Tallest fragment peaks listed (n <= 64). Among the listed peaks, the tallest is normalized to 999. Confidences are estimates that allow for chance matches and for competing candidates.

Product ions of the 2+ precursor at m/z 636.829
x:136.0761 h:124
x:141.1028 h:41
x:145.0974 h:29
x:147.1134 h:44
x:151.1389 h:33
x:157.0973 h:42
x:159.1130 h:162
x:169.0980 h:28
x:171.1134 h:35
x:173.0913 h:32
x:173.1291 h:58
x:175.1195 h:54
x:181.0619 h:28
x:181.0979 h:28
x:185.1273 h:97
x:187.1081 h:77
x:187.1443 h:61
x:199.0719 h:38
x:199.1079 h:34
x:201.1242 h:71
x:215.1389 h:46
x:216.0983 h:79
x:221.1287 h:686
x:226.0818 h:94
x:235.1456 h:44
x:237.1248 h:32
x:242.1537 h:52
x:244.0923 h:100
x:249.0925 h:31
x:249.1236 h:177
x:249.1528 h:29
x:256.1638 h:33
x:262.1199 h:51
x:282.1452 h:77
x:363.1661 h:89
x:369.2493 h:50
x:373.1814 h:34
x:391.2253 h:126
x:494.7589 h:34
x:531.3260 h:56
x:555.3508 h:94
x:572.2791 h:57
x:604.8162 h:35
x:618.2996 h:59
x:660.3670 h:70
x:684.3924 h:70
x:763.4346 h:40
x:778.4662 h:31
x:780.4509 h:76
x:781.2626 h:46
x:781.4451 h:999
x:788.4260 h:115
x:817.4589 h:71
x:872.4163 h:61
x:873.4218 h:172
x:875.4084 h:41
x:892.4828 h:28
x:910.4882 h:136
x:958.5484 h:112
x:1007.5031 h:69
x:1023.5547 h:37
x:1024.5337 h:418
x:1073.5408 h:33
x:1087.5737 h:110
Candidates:
1. TFNEPESVIAR[+10.0083] (99%)
Explained intensity: 62% | Backbone bonds with an ion: 8 of 10 | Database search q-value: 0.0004 | Protein: Bromodomain and WD repeat-containing protein 1 (BRWD1, Q9NSI6) | Precursor neutral mass: 1271.643 Da
What each peak is: 185.1273 (y1) | 256.1638 (y2) | 369.2493 (y3) | 555.3508 (y5) | 684.3924 (y6) | 781.4451 (y7) | 391.2253 (y7^2+) | 910.4882 (y8) | 1024.5337 (y9) | 249.1236 (b2) | 363.1661 (b3) | 763.4346 (y7-18) | 892.4828 (y8-18) | 1007.5031 (y9-17) | 221.1287 (a2) | 159.1130 (internal SV-28) | 169.0980 (internal SV-18) | 187.1081 (internal SV) | 216.0983 (internal NE-28) | 226.0818 (internal NE-18) | 244.0923 (internal NE) | 262.1199 (internal FN)

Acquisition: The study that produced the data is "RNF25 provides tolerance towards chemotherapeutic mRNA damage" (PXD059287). The sample comes from Homo sapiens. The sample: strain: HAP1; material: cells; dose: 5 µM; time: 4 hours; extract: diGly (ubiquitin remnant) peptide enrichment. Protease: trypsin. Tandem mass spectra were obtained on Q Exactive Plus by means of HCD fragmentation.